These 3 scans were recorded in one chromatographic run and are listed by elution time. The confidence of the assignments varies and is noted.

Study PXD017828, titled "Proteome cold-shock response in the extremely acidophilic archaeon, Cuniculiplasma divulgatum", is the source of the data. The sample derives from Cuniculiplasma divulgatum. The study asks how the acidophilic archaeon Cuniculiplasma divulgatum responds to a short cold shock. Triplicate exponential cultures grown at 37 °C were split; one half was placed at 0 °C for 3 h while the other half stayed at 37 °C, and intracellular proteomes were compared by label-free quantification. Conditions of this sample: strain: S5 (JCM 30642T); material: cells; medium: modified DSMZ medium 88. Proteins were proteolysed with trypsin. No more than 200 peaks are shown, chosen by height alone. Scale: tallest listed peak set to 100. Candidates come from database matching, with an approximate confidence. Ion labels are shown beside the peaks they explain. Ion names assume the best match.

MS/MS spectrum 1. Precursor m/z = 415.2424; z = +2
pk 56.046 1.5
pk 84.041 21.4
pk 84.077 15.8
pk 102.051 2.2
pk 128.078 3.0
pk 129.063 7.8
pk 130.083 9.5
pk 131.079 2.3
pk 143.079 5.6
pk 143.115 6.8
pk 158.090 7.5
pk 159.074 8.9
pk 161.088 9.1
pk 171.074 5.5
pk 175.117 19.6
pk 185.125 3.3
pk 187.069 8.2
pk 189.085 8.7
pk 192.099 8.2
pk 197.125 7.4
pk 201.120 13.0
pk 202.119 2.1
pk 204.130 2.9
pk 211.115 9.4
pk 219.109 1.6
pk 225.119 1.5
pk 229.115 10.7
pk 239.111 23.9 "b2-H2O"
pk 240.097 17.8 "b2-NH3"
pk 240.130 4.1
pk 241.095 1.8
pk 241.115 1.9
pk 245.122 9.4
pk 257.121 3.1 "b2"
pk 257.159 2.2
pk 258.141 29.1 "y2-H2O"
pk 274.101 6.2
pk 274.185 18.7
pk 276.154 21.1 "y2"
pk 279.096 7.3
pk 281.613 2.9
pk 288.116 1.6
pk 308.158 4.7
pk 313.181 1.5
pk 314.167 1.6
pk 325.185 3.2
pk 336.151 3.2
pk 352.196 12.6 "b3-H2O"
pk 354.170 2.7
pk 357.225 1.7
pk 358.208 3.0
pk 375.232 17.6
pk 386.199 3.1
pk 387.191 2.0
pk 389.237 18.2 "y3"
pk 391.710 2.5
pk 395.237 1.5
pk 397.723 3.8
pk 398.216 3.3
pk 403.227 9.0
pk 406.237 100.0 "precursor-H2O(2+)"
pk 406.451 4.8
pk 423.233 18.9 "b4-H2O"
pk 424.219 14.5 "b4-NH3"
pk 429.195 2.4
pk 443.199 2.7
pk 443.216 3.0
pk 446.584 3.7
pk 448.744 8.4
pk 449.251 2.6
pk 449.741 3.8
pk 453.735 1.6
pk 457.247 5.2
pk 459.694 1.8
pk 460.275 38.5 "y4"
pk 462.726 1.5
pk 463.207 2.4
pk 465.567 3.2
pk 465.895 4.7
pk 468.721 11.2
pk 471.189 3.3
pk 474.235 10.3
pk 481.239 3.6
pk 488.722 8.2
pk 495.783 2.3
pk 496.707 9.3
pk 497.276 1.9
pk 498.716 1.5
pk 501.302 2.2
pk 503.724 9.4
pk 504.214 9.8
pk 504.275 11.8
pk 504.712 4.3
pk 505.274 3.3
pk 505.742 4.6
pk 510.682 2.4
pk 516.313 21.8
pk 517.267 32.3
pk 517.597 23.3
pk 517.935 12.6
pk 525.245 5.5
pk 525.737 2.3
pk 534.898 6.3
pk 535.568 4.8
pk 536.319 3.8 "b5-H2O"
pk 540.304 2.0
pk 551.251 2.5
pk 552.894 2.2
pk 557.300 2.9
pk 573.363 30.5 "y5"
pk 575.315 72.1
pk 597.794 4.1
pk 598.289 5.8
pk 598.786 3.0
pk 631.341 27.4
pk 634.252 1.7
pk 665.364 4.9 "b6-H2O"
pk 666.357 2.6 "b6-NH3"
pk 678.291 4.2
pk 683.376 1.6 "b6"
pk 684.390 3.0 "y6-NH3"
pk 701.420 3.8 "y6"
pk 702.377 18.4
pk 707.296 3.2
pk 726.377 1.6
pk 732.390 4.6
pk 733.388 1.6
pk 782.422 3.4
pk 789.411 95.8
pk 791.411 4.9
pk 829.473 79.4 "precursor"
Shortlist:
* QQLAIEK, 85%
* another sequence or form, 15%
Formula: C36H64N10O12
Calculated mass: 828.4705 Da

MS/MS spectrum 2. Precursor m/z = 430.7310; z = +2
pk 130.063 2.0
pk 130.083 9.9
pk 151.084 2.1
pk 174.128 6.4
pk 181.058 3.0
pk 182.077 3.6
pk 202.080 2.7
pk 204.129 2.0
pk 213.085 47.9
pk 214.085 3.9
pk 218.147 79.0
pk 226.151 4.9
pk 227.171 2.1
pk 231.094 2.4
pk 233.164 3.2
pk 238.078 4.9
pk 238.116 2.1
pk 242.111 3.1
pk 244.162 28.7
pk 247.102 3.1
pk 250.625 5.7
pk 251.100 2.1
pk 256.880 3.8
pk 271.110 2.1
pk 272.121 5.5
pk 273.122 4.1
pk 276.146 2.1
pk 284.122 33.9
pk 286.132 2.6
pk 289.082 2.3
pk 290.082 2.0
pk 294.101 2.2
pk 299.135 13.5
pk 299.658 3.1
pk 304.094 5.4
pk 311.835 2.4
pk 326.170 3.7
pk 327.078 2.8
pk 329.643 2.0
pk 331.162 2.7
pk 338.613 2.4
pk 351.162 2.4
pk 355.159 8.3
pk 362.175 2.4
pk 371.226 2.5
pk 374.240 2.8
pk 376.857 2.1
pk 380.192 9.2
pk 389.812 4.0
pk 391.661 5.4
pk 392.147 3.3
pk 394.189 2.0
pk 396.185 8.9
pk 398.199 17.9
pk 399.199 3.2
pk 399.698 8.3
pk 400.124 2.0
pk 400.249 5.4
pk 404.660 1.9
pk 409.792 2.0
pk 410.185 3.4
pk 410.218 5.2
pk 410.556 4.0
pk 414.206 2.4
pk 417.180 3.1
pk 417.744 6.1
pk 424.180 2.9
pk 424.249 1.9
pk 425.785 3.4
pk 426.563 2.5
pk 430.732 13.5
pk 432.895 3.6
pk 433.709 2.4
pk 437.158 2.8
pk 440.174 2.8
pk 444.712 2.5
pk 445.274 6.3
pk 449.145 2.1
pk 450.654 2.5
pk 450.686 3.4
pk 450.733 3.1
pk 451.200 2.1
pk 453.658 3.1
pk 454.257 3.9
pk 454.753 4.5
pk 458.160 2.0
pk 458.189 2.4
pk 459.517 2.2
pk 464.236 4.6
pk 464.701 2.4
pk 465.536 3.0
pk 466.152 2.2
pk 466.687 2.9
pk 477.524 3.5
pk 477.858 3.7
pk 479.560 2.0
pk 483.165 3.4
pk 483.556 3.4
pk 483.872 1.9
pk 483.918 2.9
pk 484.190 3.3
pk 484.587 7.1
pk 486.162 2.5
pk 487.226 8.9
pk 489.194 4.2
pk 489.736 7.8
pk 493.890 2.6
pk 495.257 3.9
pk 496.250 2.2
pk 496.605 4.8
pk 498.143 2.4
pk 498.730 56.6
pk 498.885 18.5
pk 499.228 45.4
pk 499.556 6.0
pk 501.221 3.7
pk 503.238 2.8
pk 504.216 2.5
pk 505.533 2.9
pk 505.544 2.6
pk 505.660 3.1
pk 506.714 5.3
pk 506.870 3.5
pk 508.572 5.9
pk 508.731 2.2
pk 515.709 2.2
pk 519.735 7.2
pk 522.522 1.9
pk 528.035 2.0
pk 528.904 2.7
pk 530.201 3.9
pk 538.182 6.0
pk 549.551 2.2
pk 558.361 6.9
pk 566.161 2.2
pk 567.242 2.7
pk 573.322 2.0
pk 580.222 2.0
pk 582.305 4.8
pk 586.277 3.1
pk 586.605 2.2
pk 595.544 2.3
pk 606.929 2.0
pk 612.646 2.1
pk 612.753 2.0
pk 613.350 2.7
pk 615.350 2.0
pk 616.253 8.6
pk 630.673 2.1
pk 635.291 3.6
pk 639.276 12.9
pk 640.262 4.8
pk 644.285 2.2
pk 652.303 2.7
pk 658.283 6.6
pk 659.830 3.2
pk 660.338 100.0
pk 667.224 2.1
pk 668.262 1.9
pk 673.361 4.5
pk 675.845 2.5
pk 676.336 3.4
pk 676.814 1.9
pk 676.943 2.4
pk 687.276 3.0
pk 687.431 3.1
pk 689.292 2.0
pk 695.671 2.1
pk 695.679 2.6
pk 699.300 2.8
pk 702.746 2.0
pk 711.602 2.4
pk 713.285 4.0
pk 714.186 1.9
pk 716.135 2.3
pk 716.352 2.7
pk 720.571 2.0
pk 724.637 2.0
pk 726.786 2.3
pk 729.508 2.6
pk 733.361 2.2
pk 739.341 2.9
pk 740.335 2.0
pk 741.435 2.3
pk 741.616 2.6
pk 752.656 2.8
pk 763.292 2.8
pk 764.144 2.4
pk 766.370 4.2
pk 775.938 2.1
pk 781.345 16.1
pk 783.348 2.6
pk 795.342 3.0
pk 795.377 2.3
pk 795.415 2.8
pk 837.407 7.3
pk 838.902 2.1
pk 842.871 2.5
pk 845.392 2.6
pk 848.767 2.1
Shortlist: unknown

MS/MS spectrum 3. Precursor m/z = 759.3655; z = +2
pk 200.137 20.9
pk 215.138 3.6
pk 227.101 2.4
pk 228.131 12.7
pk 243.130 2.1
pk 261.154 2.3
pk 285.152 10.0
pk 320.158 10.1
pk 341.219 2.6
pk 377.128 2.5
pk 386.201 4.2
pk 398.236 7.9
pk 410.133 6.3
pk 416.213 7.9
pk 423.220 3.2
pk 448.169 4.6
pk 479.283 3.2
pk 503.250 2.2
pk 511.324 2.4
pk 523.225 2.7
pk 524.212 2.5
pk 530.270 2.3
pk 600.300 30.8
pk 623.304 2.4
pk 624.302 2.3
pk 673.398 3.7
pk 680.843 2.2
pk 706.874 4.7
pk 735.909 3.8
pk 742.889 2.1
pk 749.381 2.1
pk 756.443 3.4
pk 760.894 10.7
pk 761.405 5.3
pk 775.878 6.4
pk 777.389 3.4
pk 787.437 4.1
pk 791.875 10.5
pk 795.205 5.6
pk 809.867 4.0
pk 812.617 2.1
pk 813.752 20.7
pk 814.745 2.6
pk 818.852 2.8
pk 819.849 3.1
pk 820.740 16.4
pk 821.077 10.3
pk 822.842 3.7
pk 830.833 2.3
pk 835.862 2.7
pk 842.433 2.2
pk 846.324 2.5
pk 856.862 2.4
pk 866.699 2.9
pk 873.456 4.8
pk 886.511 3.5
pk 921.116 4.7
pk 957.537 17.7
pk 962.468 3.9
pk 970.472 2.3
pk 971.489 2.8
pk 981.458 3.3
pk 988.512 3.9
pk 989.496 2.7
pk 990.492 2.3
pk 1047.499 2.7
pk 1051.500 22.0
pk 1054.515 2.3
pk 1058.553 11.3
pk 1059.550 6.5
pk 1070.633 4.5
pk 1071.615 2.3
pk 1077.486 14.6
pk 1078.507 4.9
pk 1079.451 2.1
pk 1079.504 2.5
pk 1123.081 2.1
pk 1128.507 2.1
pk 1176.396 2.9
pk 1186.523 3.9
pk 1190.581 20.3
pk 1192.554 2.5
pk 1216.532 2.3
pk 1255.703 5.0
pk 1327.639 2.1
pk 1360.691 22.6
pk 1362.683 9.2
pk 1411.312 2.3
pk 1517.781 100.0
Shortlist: no peptide assigned